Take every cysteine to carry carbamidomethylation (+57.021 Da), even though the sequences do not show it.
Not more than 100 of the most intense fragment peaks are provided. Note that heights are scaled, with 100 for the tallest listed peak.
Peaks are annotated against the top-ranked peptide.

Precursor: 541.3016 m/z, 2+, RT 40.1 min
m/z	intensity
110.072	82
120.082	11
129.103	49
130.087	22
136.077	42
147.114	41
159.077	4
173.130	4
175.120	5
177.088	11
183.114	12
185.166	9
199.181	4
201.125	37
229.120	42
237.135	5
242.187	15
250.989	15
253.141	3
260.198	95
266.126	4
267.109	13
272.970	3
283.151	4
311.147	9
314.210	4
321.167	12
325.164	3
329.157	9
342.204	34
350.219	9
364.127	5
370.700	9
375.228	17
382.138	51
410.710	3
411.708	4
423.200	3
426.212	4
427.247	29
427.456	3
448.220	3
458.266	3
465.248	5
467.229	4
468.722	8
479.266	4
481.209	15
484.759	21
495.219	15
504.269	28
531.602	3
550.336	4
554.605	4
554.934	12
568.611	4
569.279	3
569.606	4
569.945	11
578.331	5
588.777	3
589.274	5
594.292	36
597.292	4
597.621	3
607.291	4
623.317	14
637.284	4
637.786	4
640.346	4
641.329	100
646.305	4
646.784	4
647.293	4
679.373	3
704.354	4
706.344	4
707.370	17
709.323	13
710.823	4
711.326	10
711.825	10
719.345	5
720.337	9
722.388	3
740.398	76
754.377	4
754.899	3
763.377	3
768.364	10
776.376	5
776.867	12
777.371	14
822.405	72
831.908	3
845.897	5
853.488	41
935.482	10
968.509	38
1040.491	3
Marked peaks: y1 +K = 147.114, y2 +L = 260.198, y3 +N[+0.9840] = 375.228, y4 +E = 504.269, y5 +H = 641.329, y5++ = 321.167, y6 +V = 740.398, y6++ = 370.700, y7 +I = 853.488, y7++ = 427.247, y8 +D = 968.509, y8++ = 484.759, b2 +LD = 229.120, b3 +I = 342.204, b5 +VH = 578.331, b6 +E = 707.370, b7 +N[+0.9840] = 822.405, b7++ = 411.708, b8 +L = 935.482, y1-H2O = 129.103, y1-NH3 = 130.087, y2-H2O = 242.187, y5-H2O = 623.317, y6-H2O = 722.388, a2 = 201.125, a3 = 314.210, a5 = 550.336, internal-VH = 237.135, internal-HE = 267.109, internal-IVH = 350.219, internal-HEN[+0.9840]-H2O = 364.127, internal-HEN[+0.9840] = 382.138, internal-DIVH = 465.248, internal-IVHE = 479.266, internal-VHEN[+0.9840] = 481.209, internal-HEN[+0.9840]L = 495.219, imm H = 110.072
Peptide candidates:
  LDIVHEN[+0.9840]LK: 99%
Calculated monoisotopic mass: 1080.5815 Da; Mass error: +6.6 ppm; Matched intensity: 71%; Protein match: Cyclin-dependent kinase 17 (CDK17, Q00537); Precursor neutral mass: 1080.589 Da

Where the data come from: Species sampled: Homo sapiens. Proteins were cut into peptides with trypsin. Fragmented using HCD.